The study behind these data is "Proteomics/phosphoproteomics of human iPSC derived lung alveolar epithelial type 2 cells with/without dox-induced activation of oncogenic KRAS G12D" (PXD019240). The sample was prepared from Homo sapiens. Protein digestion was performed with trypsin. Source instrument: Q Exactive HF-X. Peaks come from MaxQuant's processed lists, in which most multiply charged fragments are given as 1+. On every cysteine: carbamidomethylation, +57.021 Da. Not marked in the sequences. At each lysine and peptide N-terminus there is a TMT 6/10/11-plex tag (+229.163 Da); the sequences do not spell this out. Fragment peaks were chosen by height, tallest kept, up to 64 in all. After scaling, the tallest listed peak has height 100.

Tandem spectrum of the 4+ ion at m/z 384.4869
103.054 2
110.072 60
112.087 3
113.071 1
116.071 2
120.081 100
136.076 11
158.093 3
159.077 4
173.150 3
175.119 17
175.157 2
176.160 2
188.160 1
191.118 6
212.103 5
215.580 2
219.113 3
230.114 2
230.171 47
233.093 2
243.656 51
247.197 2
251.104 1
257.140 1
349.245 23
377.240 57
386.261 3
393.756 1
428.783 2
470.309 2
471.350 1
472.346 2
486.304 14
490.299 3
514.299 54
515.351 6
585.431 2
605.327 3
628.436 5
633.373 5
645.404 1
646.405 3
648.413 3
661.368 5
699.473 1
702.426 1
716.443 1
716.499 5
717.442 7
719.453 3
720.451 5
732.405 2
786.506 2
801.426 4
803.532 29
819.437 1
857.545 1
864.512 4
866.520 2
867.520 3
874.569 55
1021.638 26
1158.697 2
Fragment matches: 175.119: y1, 716.499: y4, 803.532: y5, 874.569: y6, 1021.638: y7, 1158.697: y8, 377.240: b1, 514.299: b2, 661.368: b3, 732.405: b4, 819.437: b5, 158.093: y1-NH3, 515.351: y2-NH3, 628.436: y3-NH3, 699.473: y4-NH3, 786.506: y5-NH3, 393.756: y5-NH3^2, 857.545: y6-NH3, 428.783: y6-H2O^2, 801.426: b5-H2O, 349.245: a1, 486.304: a2, 633.373: a3, 159.077: internal AS, 191.118: internal FA-CO, 212.103: internal ASA-H2O, 219.113: internal FA, 230.114: internal ASA, 471.350: internal LK, 110.072: immonium H, 112.087: immonium R-NH3, 120.081: immonium F, 230.171: intact tag
Call: FHFASALKR [firm, 99%]
Calculated monoisotopic mass: 1533.9186 Da | Bonds covered: 6 of 8 | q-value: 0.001 | From protein: Endoplasmic reticulum transmembrane helix translocase (ATP13A1, Q9HD20) | Organism: Homo sapiens